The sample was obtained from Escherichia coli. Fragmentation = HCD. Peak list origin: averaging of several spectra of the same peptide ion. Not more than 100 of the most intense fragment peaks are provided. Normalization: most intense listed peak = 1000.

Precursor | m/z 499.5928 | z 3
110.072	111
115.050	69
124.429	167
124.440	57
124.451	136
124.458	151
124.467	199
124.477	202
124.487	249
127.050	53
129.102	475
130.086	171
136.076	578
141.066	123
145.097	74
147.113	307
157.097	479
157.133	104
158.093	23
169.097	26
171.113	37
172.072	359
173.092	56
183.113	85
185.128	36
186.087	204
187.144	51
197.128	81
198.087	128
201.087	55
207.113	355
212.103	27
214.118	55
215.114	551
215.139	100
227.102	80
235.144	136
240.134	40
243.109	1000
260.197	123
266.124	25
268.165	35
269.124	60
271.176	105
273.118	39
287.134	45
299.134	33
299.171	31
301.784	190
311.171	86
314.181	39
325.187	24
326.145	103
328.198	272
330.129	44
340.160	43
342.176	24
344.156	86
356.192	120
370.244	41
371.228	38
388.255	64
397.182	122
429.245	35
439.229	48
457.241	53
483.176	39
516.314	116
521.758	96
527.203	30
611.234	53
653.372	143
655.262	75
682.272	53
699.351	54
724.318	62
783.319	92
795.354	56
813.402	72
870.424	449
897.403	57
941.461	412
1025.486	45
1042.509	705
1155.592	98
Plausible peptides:
1. VGGGAITAGC(+57.02)HQQLK [near certain]
Modified residues: carbamidomethylation on C10 | Chemical formula: C62H105N21O20S | Calculated monoisotopic mass: 1495.7565 Da | Backbone bonds with an ion: 13 of 14
Annotation: [(147.113, "y1"), (260.197, "y2"), (388.255, "y3"), (516.314, "y4"), (653.372, "y5"), (813.402, "y6"), (870.424, "y7"), (941.461, "y8"), (1042.509, "y9"), (521.758, "y9^2"), (1155.592, "y10"), (699.351, "y14^2"), (157.097, "b2"), (214.118, "b3"), (342.176, "b5"), (130.086, "y1-17"), (370.244, "y3-18"), (371.228, "y3-17"), (1025.486, "y9-17"), (129.102, "a2"), (314.181, "a5"), (172.072, "int GGG"), (186.087, "int GGA"), (243.109, "int GGGA"), (299.171, "int GGAI"), (483.176, "int GC(+57.02)HQ"), (110.072, "imm(H)")]